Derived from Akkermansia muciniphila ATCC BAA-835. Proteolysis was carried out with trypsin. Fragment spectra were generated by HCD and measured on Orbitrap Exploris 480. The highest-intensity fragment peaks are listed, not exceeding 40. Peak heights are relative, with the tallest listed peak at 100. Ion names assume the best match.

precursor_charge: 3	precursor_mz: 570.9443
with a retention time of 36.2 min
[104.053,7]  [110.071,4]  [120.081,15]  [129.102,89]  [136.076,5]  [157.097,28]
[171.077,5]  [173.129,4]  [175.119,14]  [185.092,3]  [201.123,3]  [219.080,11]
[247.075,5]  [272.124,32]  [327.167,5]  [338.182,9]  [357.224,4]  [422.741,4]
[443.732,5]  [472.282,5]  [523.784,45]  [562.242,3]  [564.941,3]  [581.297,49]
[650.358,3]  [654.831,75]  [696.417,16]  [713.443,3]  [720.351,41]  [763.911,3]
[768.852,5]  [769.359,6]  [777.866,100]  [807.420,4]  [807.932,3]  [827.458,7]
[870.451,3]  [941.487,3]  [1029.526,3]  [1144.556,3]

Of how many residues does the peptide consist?
Its length is 15 residues.

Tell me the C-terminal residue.
Arginine (R).

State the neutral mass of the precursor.
Computed: 1709.811 Da. Method: (m/z − 1.00728) × 3.

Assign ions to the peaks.
175.119: y1+
713.443: y6+
357.224: y6++
422.741: y7++
472.282: y8++
523.784: y9++
581.297: y10++
654.831: y11++
720.351: y12++
777.866: y13++
157.097: b2+
272.124: b3+
768.852: b14++
696.417: y6-NH3+
827.458: y7-NH3+
1029.526: y9-NH3+
1144.556: y10-NH3+
769.359: y13-NH3++
129.102: a2+
564.941: parent-H2O+++
219.080: int DM-CO
247.075: int DM
104.053: immonium M
120.081: immonium F

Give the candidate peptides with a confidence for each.
GVDMFDCVMPTRLAR [firm]

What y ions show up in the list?
y1, y6, y7, y8, y9, y10, y11, y12 and y13.

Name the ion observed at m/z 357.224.
It is y6++ at m/z 357.224: the last 6 residues (PTRLAR), charge 2+.